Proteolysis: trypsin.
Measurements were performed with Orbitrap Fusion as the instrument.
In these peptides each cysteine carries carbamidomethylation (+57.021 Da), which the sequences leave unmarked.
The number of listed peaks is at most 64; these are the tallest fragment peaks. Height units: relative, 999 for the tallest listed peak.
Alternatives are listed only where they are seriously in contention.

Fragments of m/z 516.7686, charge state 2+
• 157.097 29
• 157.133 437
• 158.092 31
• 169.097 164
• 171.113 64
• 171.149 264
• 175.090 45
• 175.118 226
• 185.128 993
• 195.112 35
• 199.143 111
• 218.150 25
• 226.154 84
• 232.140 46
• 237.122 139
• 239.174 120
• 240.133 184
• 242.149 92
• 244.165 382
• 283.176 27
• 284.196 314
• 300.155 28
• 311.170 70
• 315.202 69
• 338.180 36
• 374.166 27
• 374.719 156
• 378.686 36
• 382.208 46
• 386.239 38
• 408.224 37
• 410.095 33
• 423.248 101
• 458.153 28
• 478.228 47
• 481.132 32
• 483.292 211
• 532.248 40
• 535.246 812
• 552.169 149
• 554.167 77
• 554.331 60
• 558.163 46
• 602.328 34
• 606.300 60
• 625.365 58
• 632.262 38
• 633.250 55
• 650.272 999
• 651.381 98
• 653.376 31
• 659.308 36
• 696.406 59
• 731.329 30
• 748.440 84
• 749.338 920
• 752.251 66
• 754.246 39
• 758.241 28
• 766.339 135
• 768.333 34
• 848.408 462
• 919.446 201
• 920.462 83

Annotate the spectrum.
175.118  y1 +R
478.228  y4 +SSE
535.246  y5 +G
650.272  y6 +D
749.338  y7 +V
848.408  y8 +V
919.446  y9 +A
185.128  b2 +LA
284.196  b3 +V
158.092  y1-NH3
374.166  y3-NH3
632.262  y6-H2O
633.250  y6-NH3
731.329  y7-H2O
157.133  a2
171.113  internal-AV
171.149  internal-VV-CO
199.143  internal-VV

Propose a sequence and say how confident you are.
LAVVDGSSER, 99%

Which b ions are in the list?
b2 and b3.

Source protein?
Peptide deformylase-like (def-1, Q5LNI7, Ruegeria pomeroyi), residues 58 to 67.

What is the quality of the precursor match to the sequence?
With a calculated m/z of 516.7696, the error comes to -2.0 ppm.